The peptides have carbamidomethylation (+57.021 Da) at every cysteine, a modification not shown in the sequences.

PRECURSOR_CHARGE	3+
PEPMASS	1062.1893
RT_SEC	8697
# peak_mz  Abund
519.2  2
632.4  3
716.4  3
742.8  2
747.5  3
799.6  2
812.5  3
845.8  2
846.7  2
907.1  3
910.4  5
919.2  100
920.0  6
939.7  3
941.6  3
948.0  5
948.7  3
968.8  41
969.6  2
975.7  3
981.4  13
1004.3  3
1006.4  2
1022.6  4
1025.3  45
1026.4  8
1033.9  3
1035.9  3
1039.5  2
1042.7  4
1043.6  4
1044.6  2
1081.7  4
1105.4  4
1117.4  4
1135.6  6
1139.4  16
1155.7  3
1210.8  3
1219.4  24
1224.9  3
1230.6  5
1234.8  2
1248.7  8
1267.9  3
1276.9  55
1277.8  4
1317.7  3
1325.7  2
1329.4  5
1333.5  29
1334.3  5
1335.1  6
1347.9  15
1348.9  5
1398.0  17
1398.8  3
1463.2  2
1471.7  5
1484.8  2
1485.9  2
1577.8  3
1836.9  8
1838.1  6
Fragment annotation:
mz,ion
812.5,y7+
941.6,y8+ +E
1042.7,y9+ +T
1155.7,y10+ +I
1484.8,y13+ +SNQ
799.6,y14++ +I
1836.9,y17+ +PAA
919.2,y17++
968.8,y18++ +V
1025.3,y19++ +L
1081.7,y20++ +I
1139.4,y21++ +D
1219.4,y22++ +C
1276.9,y23++ +D
1333.5,y24++ +L
981.4,y26+++ +FE
519.2,b4+
632.4,b5+ +L
747.5,b6+ +D
1022.6,b8+ +CD
1135.6,b9+ +I
1248.7,b10+ +L
1347.9,b11+ +V
1230.6,b10-H2O+
1398.0,y25++ or y12+
1348.9,b11+ M+1
1485.9,y13+ M+1
1838.1,y17+ M+1
Rank 1: ELFELDCDILVPAAISNQITEDNAHDIK via the M+1 peak
Confidence: possible, 55%
Alternatives: ELFELDCDILVPAAISN(+0.98)QITEDNAHDIK (unlikely, 20%); ELFELDCDILVPAAISNQ(+0.98)ITEDNAHDIK (unlikely, 10%)
Protein: NAD-specific glutamate dehydrogenase (gluD, Q99VD0)
Position in protein: 280-307

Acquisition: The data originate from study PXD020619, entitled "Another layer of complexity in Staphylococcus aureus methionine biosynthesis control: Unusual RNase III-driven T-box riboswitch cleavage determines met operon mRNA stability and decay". The sample comes from Staphylococcus aureus subsp. aureus str. Newman. Recorded for this sample: strain: Newman; material: cells; medium: chemically defined medium without methionine; treatment: methionine addition after methionine deprivation; dose: 10 mM methionine; time: 240 min after methionine addition; method: Orbitrap Elite, label-free. The protease here was trypsin. Ion dissociation was performed by CID. The fragment scans are low resolution (about ±0.5 m/z).